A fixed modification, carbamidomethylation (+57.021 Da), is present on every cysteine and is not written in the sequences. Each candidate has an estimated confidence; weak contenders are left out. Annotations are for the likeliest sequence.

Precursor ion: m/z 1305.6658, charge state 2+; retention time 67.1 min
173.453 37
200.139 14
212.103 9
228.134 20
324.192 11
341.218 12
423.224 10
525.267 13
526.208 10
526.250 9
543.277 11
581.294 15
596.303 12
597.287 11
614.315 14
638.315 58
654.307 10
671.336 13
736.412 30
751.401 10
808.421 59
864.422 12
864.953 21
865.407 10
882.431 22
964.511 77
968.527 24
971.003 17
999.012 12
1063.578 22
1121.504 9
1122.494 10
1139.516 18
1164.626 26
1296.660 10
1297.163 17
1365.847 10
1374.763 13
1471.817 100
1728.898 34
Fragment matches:
200.139 → a2
212.103 → int PN
228.134 → b2
324.192 → b3-NH3
341.218 → b3
423.224 → y3
525.267 → b5-H2O
526.250 → b5-NH3
543.277 → b5
581.294 → y5
596.303 → b6-H2O
597.287 → b6-NH3
614.315 → b6
638.315 → y6
654.307 → b7-NH3
671.336 → b7
736.412 → y15(2+)
751.401 → y7
808.421 → y8
864.422 → b9-H2O
864.953 → y17(2+)
865.407 → b9-NH3
882.431 → b9
964.511 → y10
999.012 → y20(2+)
1063.578 → y11
1121.504 → b11-H2O
1122.494 → b11-NH3
1139.516 → b11
1164.626 → y12
1296.660 → precursor-H2O(2+)
1297.163 → precursor-NH3(2+)
1374.763 → y14
1471.817 → y15
1728.898 → y17
Candidates:
1. QVISDAGPNPCPPLTVGVGIGGTFEK	confident
Mods: only the fixed ones | Theoretical neutral mass: 2609.3159 Da | Explained intensity: 88% | Backbone bonds with an ion: 16 of 25 | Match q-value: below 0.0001

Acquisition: Species listed for the study: Sulfurospirillum multivorans and Sulfurospirillum cavolei NBRC 109482. Proteomics of Sulfurospirillum multivorans and Sulfurospirillum cavolei to study fermentative hydrogen production. Cells were grown on pyruvate alone (fermentation) or pyruvate with fumarate as electron acceptor (respiration), and their proteomes were compared to identify the hydrogenase and enzymes involved in fermentation. Conditions of this sample: material: cells; extract: crude extract, short SDS gel cleanup. Cleaved with trypsin. Instrument used: Orbitrap Fusion. Fragmentation used: HCD.